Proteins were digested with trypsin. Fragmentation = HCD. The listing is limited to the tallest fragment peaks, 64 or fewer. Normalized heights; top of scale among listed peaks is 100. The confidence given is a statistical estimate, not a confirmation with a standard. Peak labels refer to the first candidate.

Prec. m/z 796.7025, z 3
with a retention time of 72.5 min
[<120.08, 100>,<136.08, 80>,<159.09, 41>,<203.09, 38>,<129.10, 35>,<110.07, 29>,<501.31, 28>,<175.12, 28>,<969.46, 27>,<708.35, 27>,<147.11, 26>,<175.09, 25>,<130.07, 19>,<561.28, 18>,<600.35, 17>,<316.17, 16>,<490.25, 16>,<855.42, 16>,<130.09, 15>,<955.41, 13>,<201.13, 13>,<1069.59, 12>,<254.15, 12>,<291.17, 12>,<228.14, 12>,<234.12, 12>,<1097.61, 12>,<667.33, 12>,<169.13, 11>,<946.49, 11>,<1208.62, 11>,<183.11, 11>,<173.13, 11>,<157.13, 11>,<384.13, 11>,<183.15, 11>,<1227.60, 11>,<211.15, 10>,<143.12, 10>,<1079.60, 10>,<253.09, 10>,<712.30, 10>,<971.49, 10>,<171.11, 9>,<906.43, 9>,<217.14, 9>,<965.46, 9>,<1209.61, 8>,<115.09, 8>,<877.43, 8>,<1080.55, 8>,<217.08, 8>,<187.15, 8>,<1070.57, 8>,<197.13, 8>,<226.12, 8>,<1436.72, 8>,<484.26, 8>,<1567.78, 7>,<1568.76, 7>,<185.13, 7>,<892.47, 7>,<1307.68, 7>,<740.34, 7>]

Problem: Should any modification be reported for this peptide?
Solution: Modifications to report: none.

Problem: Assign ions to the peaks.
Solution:
175.12,y1
490.25,y4
561.28,y5
708.35,y6
855.42,y7
969.46,y8
253.09,b2
384.13,b3
712.30,b6
955.41,b8
228.14,internal-IN
110.07,H immonium
120.08,F immonium
136.08,Y immonium
159.09,W immonium

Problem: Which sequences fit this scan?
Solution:
1) DHMINTWGYSTINFFAPMSR: confident, 99%

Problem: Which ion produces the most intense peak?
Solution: m/z 120.08 corresponds to F immonium, i.e. the immonium ion of phenylalanine.